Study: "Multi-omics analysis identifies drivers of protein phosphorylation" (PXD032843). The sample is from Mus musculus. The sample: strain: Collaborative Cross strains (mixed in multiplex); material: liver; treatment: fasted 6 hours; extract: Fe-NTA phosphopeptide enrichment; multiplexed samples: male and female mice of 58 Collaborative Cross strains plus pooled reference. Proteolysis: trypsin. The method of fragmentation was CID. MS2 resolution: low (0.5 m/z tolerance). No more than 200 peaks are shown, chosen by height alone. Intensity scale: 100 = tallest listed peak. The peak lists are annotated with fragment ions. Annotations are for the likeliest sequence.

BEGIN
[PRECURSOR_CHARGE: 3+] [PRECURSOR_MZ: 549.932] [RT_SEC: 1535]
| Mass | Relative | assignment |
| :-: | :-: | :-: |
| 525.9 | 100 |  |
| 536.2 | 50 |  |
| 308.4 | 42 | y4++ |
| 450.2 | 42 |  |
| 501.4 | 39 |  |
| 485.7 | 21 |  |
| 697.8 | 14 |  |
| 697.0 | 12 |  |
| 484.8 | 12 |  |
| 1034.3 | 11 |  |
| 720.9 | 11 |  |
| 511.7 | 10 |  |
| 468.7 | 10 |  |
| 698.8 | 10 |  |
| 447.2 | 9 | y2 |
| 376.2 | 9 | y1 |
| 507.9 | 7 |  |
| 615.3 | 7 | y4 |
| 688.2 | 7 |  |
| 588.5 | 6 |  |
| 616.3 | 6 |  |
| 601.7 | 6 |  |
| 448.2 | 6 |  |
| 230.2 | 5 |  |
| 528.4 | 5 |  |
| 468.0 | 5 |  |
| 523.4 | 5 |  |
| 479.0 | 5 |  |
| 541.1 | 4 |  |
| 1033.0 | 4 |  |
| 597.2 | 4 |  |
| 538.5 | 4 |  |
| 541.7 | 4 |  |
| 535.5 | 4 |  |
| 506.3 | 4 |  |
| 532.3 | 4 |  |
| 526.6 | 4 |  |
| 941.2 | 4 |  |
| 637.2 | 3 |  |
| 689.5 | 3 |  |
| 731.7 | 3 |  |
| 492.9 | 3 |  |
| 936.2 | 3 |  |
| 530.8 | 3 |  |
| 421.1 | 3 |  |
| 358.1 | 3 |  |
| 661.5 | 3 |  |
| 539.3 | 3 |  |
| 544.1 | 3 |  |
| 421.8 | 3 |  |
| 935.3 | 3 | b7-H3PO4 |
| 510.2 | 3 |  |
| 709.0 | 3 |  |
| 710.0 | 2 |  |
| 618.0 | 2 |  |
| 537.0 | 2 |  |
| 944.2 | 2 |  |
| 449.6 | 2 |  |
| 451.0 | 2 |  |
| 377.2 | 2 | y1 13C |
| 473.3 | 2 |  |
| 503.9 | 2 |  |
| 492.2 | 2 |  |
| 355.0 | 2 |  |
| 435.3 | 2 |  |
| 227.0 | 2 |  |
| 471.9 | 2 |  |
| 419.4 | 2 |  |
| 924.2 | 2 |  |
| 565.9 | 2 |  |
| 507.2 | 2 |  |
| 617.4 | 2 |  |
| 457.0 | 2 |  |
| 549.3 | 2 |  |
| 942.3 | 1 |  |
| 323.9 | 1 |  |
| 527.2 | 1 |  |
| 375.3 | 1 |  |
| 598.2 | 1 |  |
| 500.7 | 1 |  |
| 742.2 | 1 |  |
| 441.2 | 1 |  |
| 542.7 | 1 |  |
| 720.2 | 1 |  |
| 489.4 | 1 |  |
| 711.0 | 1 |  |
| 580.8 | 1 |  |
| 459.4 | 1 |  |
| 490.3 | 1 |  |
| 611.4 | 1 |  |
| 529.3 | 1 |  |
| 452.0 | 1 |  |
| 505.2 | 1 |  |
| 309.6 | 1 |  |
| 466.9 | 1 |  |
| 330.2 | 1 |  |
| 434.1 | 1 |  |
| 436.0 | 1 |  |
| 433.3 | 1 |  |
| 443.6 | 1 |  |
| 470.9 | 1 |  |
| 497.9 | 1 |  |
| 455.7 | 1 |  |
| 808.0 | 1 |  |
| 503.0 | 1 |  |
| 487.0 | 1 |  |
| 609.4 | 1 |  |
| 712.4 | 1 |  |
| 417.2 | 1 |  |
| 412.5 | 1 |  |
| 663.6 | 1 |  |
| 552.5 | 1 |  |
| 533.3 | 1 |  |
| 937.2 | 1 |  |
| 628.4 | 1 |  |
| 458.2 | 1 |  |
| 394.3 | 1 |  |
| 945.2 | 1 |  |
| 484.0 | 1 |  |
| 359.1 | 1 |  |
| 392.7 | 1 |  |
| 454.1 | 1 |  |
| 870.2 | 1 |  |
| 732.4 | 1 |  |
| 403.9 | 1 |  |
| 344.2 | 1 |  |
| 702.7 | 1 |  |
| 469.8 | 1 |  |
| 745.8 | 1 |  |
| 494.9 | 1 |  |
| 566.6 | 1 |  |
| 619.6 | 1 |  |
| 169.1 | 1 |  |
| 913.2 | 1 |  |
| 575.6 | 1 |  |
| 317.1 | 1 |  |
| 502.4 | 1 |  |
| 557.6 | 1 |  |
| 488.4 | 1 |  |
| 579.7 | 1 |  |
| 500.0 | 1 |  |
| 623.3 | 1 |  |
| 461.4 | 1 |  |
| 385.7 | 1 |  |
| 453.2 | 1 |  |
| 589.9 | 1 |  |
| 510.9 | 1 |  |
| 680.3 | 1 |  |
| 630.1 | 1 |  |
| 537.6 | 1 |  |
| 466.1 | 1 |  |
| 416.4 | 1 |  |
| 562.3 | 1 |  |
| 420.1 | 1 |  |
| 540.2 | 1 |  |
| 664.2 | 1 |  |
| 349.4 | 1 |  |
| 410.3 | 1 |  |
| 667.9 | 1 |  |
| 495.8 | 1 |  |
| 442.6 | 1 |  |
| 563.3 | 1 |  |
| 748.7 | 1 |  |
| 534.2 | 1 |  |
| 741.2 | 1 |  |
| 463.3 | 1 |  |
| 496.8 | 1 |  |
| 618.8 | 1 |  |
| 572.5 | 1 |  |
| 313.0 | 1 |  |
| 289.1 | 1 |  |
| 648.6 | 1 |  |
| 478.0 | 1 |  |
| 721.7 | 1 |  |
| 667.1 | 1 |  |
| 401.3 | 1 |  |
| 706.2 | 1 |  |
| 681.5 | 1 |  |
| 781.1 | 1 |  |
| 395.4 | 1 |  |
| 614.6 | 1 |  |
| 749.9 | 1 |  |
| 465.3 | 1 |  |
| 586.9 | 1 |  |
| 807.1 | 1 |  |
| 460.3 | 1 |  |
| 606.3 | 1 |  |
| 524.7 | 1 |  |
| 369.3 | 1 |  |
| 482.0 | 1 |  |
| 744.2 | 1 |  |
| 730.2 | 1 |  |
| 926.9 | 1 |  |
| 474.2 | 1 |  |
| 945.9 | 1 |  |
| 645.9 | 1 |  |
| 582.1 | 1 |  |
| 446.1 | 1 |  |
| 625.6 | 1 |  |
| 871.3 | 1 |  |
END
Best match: [+229.1629]-SVS[+79.9663]GS[+79.9663]PEPAAK[+229.1629], 70% or [+229.1629]-S[+79.9663]VSGS[+79.9663]PEPAAK[+229.1629], 10%
The site of the modification is ambiguous.